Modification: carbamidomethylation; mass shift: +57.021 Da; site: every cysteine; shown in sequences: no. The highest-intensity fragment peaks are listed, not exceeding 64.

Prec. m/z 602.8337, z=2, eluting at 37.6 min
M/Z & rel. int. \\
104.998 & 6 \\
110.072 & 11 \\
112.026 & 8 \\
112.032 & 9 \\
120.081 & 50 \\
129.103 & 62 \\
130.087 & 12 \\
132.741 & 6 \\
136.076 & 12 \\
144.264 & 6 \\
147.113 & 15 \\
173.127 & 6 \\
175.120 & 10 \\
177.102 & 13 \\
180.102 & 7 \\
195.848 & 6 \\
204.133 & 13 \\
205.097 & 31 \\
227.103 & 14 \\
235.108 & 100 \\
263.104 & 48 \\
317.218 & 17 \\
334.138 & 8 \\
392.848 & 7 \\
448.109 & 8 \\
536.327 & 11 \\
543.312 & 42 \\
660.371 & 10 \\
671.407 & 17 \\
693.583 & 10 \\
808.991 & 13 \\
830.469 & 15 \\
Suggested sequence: DFASIKPEIGK
Posterior probability: 0.99
Modified residues: none
Calculated monoisotopic mass: 1203.6499 Da
Precursor error: +2.4 ppm
Backbone bonds with an ion: 7 of 10
Protein match: Pyrophosphate--fructose 6-phosphate 1-phosphotransferase (pfp, S5ZR87)
Precursor neutral mass: 1203.653 Da
Residues whose order the peaks leave open: D1-F2, S4-I5, P7-E8
Peaks accounted for:
| m/z | ion |
|---|---|
| 120.08 | F immonium |
| 129.10 | y1-H2O+ |
| 130.09 | y1-NH3+ |
| 147.11 | y1+ |
| 204.13 | y2+ |
| 227.10 | int PE |
| 235.11 | a2+ |
| 263.10 | b2+ |
| 317.22 | y3+ |
| 334.14 | b3+ |
| 543.31 | y5+ |
| 671.41 | y6+ |

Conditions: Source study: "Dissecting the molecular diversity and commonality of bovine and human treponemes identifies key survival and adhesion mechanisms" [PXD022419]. Conditions of this sample: organism: Treponema pedis; material: cell pellet. The peptides come from proteins digested with trypsin. What were the spectra measured on? Q Exactive.